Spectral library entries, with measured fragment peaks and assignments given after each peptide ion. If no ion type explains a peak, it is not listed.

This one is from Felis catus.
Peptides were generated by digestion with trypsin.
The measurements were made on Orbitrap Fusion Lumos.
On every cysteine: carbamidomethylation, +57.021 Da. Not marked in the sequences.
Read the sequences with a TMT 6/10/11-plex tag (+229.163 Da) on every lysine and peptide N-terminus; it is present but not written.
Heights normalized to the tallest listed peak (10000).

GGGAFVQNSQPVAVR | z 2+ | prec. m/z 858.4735
(175.12 6651) y1+; (230.17 7023) whole tag; (268.16 2741) PVA internal; (287.19 1989) b1+; (345.22 1937) y3+
(401.23 2606) b3+; (444.28 2682) a4+; (472.27 7531) b4+; (541.34 3464) y5+; (591.35 2160) a5+
(619.34 10000) b5+; (718.40 5136) b6+; (756.43 2608) y7+; (846.46 5369) b7+; (849.47 3863) precursor-H2O++
(849.95 4545) precursor-NH3++; (998.53 3636) y9+; (1097.60 4182) y10+; (1175.59 5910) b10+; (1244.68 3724) y11+
Assignment confidence: 0.99

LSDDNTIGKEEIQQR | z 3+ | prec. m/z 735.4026
(175.12 3259) y1+; (230.17 9033) whole tag; (303.18 1055) y2+; (315.26 1759) a1+; (337.19 977) y5++
(343.25 1839) b1+; (431.23 1286) y3+; (544.32 3878) y4+; (545.31 4058) b3+; (608.84 3025) y8++
(660.34 5266) b4+; (673.36 2565) y5+; (701.90 1324) b9++; (729.40 1033) precursor-H2O+++; (764.42 1289) y11-NH3++
(766.42 2060) b10++; (772.93 6209) y11++; (774.38 2476) b5+; (802.40 1314) y6+; (830.44 2718) y12++
(830.94 10000) b11++; (875.43 3323) b6+; (887.48 1443) b12++; (931.47 4992) y14++; (951.51 1760) b13++
(1216.67 1894) y8+
Assignment confidence: 0.99

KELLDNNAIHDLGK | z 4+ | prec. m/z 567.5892
(110.07 2808) imm(H); (230.17 764) whole tag; (253.09 1281) HD internal; (358.74 625) b2++; (366.18 260) IHD internal
(376.27 955) y1+; (399.74 2932) y5++; (415.28 795) b3++; (433.30 2744) y2+; (471.82 609) b4++
(529.33 2421) b5++; (536.31 589) b10+++; (546.38 3303) y3+; (563.33 431) precursor-NH3++++; (574.66 2358) b11+++
(586.36 3506) b6++; (643.38 8301) b7++; (661.41 5273) y4+; (670.38 475) b8-NH3++; (678.90 10000) b8++
(735.44 2590) b9++; (798.46 2318) y5+
Assignment confidence: 0.99